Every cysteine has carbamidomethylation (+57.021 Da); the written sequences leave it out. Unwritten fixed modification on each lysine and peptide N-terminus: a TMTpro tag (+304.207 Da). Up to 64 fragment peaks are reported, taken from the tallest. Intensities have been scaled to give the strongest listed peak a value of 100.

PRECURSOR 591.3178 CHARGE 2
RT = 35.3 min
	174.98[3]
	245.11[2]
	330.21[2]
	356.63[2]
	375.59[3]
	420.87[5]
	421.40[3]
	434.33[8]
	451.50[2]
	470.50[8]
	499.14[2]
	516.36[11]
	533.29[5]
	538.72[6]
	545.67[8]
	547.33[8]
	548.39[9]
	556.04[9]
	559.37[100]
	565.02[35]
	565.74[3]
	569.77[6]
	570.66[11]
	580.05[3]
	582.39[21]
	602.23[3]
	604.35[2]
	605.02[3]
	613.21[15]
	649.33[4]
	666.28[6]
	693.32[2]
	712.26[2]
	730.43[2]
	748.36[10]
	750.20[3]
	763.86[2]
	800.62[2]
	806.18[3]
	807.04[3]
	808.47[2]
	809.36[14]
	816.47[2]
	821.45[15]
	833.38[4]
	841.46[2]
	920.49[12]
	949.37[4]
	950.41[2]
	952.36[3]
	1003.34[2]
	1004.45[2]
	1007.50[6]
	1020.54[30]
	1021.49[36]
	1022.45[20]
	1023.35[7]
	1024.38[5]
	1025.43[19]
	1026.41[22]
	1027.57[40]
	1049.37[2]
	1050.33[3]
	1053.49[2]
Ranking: {"EVCGAVSR": "90%"}
Mods: only the fixed ones
Elemental formula: C42[13C]7H85N13[15N]2O16S
Calculated mass: 1180.6195 Da
Explained intensity: 17%
Neutral mass: 1180.621 Da
Order not fixed by the main ion series: none
Peak identities:
174.98  y(1)
434.33  b(1)
516.36  b(2)-NH3
533.29  b(2)
582.39  parent-H2O 2+
649.33  y(6)
693.32  b(3)
748.36  y(7)
750.20  b(4)
821.45  b(5)
920.49  b(6)
1007.50  b(7)

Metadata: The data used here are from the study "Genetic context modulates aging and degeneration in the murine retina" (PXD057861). Organism: Mus musculus. Recorded for this sample: material: retina; mixed conditions: nine mouse strains at 4, 12 and 18 months, both sexes, plus pooled carrier channel. Peptides were generated by digestion with trypsin. The measurements used Orbitrap Eclipse as the mass spectrometer and CID for fragmentation. Fragment masses are of low resolution, good to about 0.5 m/z.